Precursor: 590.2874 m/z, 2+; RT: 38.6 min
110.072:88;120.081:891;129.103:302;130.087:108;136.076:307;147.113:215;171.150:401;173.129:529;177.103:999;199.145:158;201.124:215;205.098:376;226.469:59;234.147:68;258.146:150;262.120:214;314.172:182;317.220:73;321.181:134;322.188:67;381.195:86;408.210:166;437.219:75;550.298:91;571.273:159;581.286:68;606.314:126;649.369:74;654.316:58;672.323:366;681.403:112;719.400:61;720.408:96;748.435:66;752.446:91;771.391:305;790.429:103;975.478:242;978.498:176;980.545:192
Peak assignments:
* 147.11 = y1 +K
* 234.15 = y2 +S
* 321.18 = y3 +S
* 408.21 = y4 +S
* 571.27 = y5 +Y
* 672.32 = y6 +T
* 771.39 = y7 +V
* 975.48 = y9 +GF
* 205.10 = b2 +GF
* 262.12 = b3 +G
* 129.10 = y1-H2O
* 130.09 = y1-NH3
* 654.32 = y6-H2O
* 177.10 = a2
* 581.29 = parent-H2O++
* 173.13 = int VT-CO
* 201.12 = int VT
* 120.08 = imm(F)
* 136.08 = imm(Y)
Hits:
  GFGFVTYSSSK	0.99
Elemental formula: C55H78N12O17 | Precursor mass error: -0.5 ppm | Matched intensity: 69% | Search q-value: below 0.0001 | Observed mass: 1178.560 Da | Stretches of unproven order: G1-F2
Looks chimeric with: VVDLAHLVANK (2+), giving b2 199.15, b3 314.17, y6 681.40, b7 748.44, y7 752.45

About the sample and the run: Peptides were produced with trypsin as the protease. Fragmented by HCD.